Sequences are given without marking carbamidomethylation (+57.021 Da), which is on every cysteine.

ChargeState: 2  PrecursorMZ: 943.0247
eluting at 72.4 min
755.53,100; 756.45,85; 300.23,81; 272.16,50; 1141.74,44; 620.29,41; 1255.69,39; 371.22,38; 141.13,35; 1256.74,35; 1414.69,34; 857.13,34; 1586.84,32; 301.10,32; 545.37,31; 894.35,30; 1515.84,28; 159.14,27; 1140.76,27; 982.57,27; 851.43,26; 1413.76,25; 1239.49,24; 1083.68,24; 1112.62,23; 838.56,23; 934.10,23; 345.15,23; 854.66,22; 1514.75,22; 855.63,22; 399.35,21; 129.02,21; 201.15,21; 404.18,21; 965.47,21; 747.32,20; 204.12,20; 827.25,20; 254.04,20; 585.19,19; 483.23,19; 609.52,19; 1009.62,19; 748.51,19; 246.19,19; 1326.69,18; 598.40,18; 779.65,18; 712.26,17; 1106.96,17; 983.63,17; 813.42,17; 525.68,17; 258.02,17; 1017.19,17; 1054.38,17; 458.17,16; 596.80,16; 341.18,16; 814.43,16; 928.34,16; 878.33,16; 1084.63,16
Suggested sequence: LWATASDGTQVPISLVVK (confident, 99%)
Error: -0.4 ppm | Bonds covered: 12 of 17 | Neutral mass: 1884.035 Da | Order not shown by the fragments: L1-W2, A5-S6, P12-I13, S14-L15, V17-K18
Peak labels: 246.19 = y2 | 345.15 = y3 | 545.37 = y5 | 755.53 = y7 | 854.66 = y8 | 982.57 = y9 | 1083.68 = y10 | 1140.76 = y11 | 1255.69 = y12 | 1413.76 = y14 | 1514.75 = y15 | 300.23 = b2 | 371.22 = b3 | 129.02 = y1-H2O | 1112.62 = b11-H2O | 272.16 = a2 | 934.10 = precursor-H2O^2 | 159.14 = Imm-W | 983.63 = y9 isotope | 1084.63 = y10 isotope | 1256.74 = y12 isotope

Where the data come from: Digestion was done with trypsin. MS/MS on Orbitrap Fusion, fragmentation by HCD. Fragment masses are of low resolution, good to about 0.5 m/z.